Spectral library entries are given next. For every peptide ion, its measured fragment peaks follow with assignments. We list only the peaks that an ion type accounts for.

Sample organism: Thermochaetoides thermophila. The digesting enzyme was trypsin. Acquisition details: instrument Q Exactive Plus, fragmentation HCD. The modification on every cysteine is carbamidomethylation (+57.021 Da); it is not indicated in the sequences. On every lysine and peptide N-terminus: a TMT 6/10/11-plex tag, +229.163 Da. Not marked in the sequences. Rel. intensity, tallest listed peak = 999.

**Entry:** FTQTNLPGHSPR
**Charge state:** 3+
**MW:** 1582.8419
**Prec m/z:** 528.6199
No.	Peak m/z	Relative	Ion
1	110.071	120	H immonium
2	120.080	30	F immonium
3	175.118	54	y1
4	230.170	109	whole tag
5	248.634	58	y4++
6	272.171	38	y2
7	277.145	29	y5++
8	325.671	230	y6++
9	359.202	61	y3
10	377.238	38	b1
11	379.171	41	internal PGHS
12	460.274	26	b2-H2O
13	478.285	107	b2
14	496.262	61	y4
15	522.941	35	precursor-NH3+++
16	523.278	40	precursor-NH3+++ isotope
17	553.283	182	y5
18	606.343	218	b3
19	633.308	49	y6-NH3
20	650.335	999	y6
21	689.381	94	b4-H2O
22	707.391	167	b4
23	763.420	59	y7
24	793.439	67	a5
25	803.420	47	b5-H2O
26	804.414	35	b5-NH3
27	821.434	507	b5
28	877.458	41	y8
29	906.524	50	a6
30	934.518	94	b6
$$$$
Assignment confidence: 99%

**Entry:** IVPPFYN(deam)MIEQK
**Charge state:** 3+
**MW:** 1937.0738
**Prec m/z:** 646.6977
No.	Peak m/z	Relative	Ion
1	120.080	26	F immonium
2	136.075	362	Y immonium
3	215.138	44	internal IE-CO
4	219.079	43	internal N(deam)M-CO
5	230.170	127	whole tag
6	243.133	49	internal IE
7	244.157	17	y2-NH3++
8	247.074	54	internal N(deam)M
9	279.097	143	internal YN(deam)
10	308.186	17	y3-H2O++
11	315.258	43	a1
12	342.180	29	internal PPF
13	343.253	185	b1
14	360.157	19	internal N(deam)MI
15	376.275	297	y1
16	410.137	26	internal YN(deam)M
17	414.327	40	a2
18	442.321	999	b2
19	486.325	21	y2-H2O
20	487.306	102	y2-NH3
21	504.333	448	y2
22	505.244	33	internal PPFY
23	523.218	28	internal PFYN(deam)
24	539.375	65	b3
25	615.365	108	y3-H2O
26	620.270	229	internal PPFYN(deam)
27	633.375	702	y3
28	729.434	19	y4-NH3
29	746.460	445	y4
30	751.310	55	internal PPFYN(deam)M
31	755.501	107	a5
32	783.495	573	b5
33	877.498	62	y5
34	918.563	40	a6
35	946.558	105	b6
36	975.500	29	y6-NH3
37	992.526	168	y6
38	1061.585	165	b7
39	1155.587	42	y7
40	1192.624	75	b8
$$$$
Assignment confidence: 99%